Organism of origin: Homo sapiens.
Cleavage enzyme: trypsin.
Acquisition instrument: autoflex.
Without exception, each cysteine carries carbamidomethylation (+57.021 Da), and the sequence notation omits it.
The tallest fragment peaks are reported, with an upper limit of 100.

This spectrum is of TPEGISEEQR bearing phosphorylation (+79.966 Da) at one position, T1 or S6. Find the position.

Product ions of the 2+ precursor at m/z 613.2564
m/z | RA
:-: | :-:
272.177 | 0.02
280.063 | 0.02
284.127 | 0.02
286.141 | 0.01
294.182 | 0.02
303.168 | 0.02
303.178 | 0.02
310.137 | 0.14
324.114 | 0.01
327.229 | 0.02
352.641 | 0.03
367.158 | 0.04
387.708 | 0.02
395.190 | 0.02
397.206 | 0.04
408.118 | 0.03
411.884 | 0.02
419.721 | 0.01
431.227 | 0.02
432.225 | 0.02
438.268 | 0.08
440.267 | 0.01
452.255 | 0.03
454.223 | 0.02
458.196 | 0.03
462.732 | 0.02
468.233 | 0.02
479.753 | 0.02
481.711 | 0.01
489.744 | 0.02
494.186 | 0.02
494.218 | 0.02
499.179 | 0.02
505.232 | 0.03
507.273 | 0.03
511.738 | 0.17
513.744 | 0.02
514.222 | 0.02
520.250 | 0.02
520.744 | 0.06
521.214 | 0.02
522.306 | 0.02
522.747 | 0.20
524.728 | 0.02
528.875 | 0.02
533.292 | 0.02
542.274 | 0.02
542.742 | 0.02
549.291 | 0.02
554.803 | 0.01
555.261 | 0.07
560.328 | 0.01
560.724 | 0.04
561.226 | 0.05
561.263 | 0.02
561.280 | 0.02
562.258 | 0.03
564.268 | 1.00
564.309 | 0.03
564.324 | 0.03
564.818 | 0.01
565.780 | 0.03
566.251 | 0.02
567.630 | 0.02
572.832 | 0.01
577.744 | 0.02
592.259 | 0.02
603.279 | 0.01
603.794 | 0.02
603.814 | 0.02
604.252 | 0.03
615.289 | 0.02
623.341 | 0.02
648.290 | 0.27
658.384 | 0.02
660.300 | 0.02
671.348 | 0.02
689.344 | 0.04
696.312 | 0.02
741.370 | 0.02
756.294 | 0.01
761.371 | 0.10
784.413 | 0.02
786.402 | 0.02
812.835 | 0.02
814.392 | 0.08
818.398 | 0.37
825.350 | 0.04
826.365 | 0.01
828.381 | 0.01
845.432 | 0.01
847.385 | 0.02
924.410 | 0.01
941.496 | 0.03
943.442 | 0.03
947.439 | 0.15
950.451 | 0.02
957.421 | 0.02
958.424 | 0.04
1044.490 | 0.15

Site: T1. Peptide: T(ph)PEGISEEQR. Supporting ion data: y9(2+) at 522.747, y5 at 648.290 and y7 at 818.398. Fit: T1, not S6.

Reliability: secure
Explained peaks: y2 = 303.178, b3-H3PO4 = 310.137, b4-H3PO4 = 367.158, PEGI internal = 397.206, b3 = 408.118, y3 = 432.225, y9-H2O(2+) = 513.744, y9(2+) = 522.747, y4 = 561.263, precursor-H3PO4(2+) = 564.268, precursor-H2O(2+) = 604.252, y5 = 648.290, b7-H3PO4 = 696.312, y6 = 761.371, y7 = 818.398, b8-H3PO4 = 825.350, y8 = 947.439, y9 = 1044.490